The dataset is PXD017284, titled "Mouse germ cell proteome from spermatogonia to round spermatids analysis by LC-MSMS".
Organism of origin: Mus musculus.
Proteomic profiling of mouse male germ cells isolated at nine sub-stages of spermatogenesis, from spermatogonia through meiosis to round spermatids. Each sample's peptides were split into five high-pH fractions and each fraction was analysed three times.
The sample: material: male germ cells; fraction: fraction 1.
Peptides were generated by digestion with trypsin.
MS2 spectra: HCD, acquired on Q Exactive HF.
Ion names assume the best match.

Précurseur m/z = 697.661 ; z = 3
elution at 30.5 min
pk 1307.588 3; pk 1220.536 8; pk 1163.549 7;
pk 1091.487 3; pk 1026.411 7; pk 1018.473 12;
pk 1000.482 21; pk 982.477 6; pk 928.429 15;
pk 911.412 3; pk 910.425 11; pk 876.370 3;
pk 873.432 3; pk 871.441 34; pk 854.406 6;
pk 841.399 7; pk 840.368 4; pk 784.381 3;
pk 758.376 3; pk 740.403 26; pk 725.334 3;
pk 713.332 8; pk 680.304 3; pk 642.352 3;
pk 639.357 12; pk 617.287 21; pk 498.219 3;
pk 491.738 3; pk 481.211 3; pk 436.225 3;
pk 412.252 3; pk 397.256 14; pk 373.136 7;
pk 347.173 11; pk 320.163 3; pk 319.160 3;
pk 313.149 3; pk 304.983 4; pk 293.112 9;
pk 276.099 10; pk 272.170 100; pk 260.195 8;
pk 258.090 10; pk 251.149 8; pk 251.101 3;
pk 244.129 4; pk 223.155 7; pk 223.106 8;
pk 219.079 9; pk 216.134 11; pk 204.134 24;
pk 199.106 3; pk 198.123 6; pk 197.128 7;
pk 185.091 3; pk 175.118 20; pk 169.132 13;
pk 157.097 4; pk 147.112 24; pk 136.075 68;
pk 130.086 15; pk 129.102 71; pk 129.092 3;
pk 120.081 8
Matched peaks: 147.112 y1 | 260.195 y2 | 397.256 y3 | 639.357 y5 | 740.403 y6 | 871.441 y7 | 436.225 y7²⁺ | 1000.482 y8 | 1163.549 y9 | 1307.588 y11 | 840.368 y15²⁺ | 216.134 b2 | 157.097 b3²⁺ | 412.252 b4 | 784.381 b8 | 841.399 b9 | 928.429 b10 | 1091.487 b11 | 1220.536 b12 | 129.102 y1-H2O | 130.086 y1-NH3 | 854.406 y7-NH3 | 982.477 y8-H2O | 491.738 y8-H2O²⁺ | 617.287 y10-NH3²⁺ | 198.123 b2-H2O | 199.106 b2-NH3 | 910.425 b10-H2O | 911.412 b10-NH3 | 169.132 internal PV-CO | 185.091 internal SP | 197.128 internal PV | 223.106 internal SY-CO | 223.155 internal HI-CO | 251.101 internal SY | 251.149 internal HI | 293.112 internal YE | 373.136 internal N(deam)GEA | 481.211 internal TNQH | 498.219 internal PVN(deam)GE | 136.075 imm Y
Match: KSPVN(deam)GEAGSYEMTNQHIK
Probability correct: 95%
Modified residues: deamidation on N5
Formula: C88H139N25O32S
Theoretical neutral mass: 2089.9739 Da
Matched intensity: 66%
Protein match: CTD small phosphatase-like protein 2 (Ctdspl2, Q8BG15)
Precursor neutral mass: 2089.961 Da
Order not fixed by the main ion series: K1-S2, N5-A8, N15-Q16